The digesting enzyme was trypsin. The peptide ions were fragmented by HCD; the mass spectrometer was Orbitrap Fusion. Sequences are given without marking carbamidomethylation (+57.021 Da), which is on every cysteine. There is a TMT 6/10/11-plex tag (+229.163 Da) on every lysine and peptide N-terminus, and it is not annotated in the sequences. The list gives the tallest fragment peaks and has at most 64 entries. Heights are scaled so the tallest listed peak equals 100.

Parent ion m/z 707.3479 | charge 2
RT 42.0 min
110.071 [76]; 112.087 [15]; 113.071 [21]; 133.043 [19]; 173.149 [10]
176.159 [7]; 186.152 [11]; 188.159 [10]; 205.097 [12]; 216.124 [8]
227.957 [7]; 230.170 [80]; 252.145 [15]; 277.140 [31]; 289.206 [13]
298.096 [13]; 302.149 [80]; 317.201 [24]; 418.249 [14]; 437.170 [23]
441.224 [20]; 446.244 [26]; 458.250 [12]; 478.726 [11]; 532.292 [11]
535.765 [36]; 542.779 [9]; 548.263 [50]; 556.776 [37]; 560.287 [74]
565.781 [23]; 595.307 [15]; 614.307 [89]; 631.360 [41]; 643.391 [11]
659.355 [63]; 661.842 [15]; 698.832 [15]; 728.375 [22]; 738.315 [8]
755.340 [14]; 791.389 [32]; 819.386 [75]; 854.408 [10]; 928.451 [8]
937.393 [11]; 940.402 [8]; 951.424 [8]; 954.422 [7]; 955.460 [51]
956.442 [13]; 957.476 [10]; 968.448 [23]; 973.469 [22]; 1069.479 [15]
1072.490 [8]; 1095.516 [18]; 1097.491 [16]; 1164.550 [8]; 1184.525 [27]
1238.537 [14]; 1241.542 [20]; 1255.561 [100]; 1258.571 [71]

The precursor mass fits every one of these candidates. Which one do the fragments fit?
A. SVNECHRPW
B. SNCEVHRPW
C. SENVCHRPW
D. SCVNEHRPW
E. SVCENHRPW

Answer: C
Matched fragment ions of the b and y series: 12 for A, 10 for B, 16 for C, 10 for D and 10 for E.

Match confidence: 99%
Peak labels:
205.097 → y1
302.149 → y2
458.250 → y3
595.307 → y4
755.340 → y5
854.408 → y6
968.448 → y7
1097.491 → y8
317.201 → b1
446.244 → b2
560.287 → b3
659.355 → b4
819.386 → b5
956.442 → b6
478.726 → b6++
556.776 → b7++
441.224 → y3-NH3
738.315 → y5-NH3
951.424 → y7-NH3
1095.516 → b7-NH3
548.263 → b7-NH3++
289.206 → a1
418.249 → a2
532.292 → a3
631.360 → a4
791.389 → a5
928.451 → a6
698.832 → precursor-NH3++
298.096 → internal-CH
110.071 → immonium H
112.087 → immonium R-NH3
133.043 → immonium C(cam)
230.170 → whole tag